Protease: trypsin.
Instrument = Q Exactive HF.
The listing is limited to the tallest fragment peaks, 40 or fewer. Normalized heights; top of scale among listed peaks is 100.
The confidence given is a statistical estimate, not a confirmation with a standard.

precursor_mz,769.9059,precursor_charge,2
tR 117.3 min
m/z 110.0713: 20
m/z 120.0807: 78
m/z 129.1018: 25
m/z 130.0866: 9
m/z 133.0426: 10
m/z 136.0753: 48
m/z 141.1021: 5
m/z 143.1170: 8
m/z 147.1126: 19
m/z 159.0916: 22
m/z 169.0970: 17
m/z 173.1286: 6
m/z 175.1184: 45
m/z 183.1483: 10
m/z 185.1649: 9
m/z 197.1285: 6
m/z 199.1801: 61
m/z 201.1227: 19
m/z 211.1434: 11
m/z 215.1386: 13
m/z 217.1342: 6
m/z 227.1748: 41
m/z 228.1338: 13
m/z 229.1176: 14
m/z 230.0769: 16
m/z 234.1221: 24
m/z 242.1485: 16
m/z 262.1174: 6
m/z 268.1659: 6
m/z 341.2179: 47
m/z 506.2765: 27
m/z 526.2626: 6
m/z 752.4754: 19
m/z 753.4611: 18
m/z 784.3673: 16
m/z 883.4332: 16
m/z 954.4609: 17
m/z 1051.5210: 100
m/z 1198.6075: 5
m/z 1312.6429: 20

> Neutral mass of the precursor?
M = (m/z − 1.00728) × 2 = 1537.797 Da.

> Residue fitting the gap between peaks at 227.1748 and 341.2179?
Gap 114.0431: asparagine (N), residue mass 114.0429.

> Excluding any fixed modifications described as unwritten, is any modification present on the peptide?
No modifications to list.

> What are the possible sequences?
{"IINFPAVYDMLSR": "99%"}

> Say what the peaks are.
  175.1184 y1
  506.2765 y4
  784.3673 y6
  883.4332 y7
  954.4609 y8
  1051.5210 y9
  526.2626 y9^2
  1198.6075 y10
  1312.6429 y11
  227.1748 b2
  341.2179 b3
  199.1801 a2
  141.1021 internal PA-CO
  169.0970 internal PA
  173.1286 internal LS-CO
  201.1227 internal LS
  228.1338 internal IN
  234.1221 internal NF-CO
  262.1174 internal NF
  268.1659 internal PAV
  120.0807 F immonium
  136.0753 Y immonium

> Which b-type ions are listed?
b2 and b3.

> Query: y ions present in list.
y1, y4, y6, y7, y8, y9, y10 and y11.

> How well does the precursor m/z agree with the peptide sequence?
With a calculated m/z of 769.9054, the error comes to +0.6 ppm.

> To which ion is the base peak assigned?
m/z 1051.5210 = y9; the last 9 residues (PAVYDMLSR), charge 1+.